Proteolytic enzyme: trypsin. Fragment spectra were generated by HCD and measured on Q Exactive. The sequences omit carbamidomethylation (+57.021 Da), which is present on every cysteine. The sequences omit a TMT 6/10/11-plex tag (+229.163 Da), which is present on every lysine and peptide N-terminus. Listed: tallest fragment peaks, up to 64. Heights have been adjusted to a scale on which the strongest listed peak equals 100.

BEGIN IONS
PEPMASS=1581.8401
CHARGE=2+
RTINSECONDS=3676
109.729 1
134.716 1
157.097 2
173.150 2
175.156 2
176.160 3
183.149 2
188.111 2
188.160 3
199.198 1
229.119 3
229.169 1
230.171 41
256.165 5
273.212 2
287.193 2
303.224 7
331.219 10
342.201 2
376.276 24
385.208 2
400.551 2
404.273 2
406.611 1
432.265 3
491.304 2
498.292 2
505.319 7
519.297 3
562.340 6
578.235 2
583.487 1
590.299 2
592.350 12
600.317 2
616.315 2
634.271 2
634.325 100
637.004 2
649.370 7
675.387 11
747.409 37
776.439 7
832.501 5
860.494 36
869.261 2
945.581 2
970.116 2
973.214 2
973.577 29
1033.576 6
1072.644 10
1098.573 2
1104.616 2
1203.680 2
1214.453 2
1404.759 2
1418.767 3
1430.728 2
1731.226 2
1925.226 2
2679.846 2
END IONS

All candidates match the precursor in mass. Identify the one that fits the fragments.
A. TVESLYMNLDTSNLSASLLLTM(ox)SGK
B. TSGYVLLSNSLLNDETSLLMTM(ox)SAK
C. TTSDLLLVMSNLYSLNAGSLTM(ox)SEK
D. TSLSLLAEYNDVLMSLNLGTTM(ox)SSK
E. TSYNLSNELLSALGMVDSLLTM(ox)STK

Result: C, TTSDLLLVMSNLYSLNAGSLTM(ox)SEK.

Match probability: 98%
Marked peaks:
| m/z | ion |
|---|---|
| 229.119 | internal-DL |
| 230.171 | tag ion |
| 303.224 | a1 |
| 331.219 | b1 |
| 342.201 | internal-DLL |
| 376.276 | y1 |
| 404.273 | a2 |
| 432.265 | b2 |
| 491.304 | a3 |
| 505.319 | y2 |
| 519.297 | b3 |
| 592.350 | y3 |
| 616.315 | b4-H2O |
| 634.325 | b4 |
| 675.387 | y4-CH4SO |
| 747.409 | b5 |
| 776.439 | y5-CH4SO |
| 832.501 | a6 |
| 860.494 | b6 |
| 945.581 | a7 |
| 973.577 | b7 |
| 1033.576 | y8-CH4SO |
| 1072.644 | b8 |
| 1104.616 | y9-CH4SO |
| 1203.680 | b9 |
| 1404.759 | b11 |
| 1418.767 | y12-CH4SO |